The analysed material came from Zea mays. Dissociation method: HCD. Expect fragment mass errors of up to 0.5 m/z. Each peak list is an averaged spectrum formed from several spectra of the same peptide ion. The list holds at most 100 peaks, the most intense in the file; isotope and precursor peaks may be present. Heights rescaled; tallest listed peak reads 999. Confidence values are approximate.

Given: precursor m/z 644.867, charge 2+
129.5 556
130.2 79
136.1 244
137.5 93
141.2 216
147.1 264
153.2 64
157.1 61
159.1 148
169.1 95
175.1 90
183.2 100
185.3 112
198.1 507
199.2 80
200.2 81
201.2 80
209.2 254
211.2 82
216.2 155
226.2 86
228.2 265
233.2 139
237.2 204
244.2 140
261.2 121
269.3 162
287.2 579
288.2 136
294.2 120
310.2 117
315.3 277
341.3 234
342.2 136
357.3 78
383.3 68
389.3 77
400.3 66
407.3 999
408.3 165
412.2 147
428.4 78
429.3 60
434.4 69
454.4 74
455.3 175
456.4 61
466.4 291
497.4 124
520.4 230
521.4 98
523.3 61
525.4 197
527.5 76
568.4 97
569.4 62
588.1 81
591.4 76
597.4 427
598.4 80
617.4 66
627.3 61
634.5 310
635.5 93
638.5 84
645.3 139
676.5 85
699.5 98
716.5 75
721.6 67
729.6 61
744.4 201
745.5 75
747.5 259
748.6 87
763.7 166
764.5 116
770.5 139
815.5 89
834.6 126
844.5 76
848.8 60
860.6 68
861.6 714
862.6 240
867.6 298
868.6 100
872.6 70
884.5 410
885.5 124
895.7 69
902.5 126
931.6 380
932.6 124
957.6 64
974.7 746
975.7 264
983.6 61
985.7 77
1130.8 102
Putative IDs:
1) ASGVININLPYK (99%)
Calculated monoisotopic mass: 1287.7187 Da
Explained peaks: y3 = 407.3 | y8 = 974.7 | y7 = 861.6 | a4 = 287.2 | b3-H2O = 198.1 | y5 = 634.5 | b4 = 315.3 | y1 = 147.1 | y8 isotope = 975.7 | y6 = 747.5 | Y immonium = 136.1 | y7 isotope = 862.6 | y4 = 520.4 | b2-H2O = 141.2 | b6-NH3 = 525.4 | y3 isotope = 408.3 | b3 = 216.2 | b2 = 159.1 | y2 = 310.2 | y10 = 1130.8 | y4 isotope = 521.4 | y5 isotope = 635.5 | y6 isotope = 748.6 | b7-NH3 = 638.5 | y1-NH3 = 130.2 | b5 = 428.4 | y3-H2O = 389.3 | y7-NH3 = 844.5 | y5-NH3 = 617.4 | a5 = 400.3 | y8-NH3 = 957.6 | y6-H2O = 729.6